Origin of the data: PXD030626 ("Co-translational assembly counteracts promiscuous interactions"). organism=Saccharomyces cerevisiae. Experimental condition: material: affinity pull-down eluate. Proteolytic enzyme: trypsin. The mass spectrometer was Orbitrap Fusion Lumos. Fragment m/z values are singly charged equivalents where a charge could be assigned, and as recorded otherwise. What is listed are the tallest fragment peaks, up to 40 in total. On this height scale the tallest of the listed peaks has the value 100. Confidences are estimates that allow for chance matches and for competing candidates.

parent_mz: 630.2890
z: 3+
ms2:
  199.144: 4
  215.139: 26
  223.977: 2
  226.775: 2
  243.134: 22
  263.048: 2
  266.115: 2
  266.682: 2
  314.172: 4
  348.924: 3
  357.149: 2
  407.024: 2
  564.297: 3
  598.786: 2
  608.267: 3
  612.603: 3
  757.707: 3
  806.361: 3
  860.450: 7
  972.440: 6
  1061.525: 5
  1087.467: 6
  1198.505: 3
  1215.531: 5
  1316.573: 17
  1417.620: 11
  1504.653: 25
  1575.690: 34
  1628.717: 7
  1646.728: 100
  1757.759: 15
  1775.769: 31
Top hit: LTSTHQSNHNGYSNSNK, about even
Measured neutral mass: 1887.845 Da
What each peak is: [(1775.769, "y16"), (215.139, "b2"), (1628.717, "b15"), (1757.759, "y16-H2O")]